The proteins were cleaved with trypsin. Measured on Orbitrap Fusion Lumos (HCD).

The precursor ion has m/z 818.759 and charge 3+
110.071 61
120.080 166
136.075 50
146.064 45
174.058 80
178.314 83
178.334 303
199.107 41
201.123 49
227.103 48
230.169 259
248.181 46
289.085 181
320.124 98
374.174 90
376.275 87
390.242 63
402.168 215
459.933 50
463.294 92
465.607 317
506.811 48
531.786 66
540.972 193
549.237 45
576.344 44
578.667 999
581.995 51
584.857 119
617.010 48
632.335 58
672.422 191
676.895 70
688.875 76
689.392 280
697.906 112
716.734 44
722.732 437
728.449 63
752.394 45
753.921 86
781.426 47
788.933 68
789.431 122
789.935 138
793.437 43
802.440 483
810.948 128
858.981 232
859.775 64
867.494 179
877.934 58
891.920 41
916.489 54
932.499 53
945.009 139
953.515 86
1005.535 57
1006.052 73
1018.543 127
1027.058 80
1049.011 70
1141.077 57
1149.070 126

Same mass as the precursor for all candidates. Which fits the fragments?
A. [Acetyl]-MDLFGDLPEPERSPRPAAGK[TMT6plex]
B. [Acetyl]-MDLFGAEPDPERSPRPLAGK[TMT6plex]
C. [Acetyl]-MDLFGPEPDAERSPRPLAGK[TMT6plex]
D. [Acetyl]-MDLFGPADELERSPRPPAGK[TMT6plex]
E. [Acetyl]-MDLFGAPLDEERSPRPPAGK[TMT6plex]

Candidate A, [Acetyl]-MDLFGDLPEPERSPRPAAGK[TMT6plex].

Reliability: 99%
Matched peaks:
- 120.08: F immonium
- 146.06: a1
- 174.06: b1
- 199.11: internal PE-CO
- 227.10: internal PE
- 230.17: tag ion
- 289.09: b2
- 320.12: internal FGD
- 374.17: a3
- 376.28: y1
- 402.17: b3
- 463.29: y7²⁺
- 506.81: y8²⁺
- 549.24: b4
- 576.34: y9-NH3²⁺
- 584.86: y9²⁺
- 672.42: y5
- 689.39: y11-NH3²⁺
- 697.91: y11²⁺
- 722.73: y18³⁺
- 802.44: y13-NH3²⁺
- 810.95: y13²⁺
- 858.98: y14-NH3²⁺
- 867.49: y14²⁺
- 891.92: b15²⁺
- 916.49: y15-NH3²⁺
- 945.01: y16-NH3²⁺
- 953.52: y16²⁺
- 1018.54: y17-NH3²⁺
- 1027.06: y17²⁺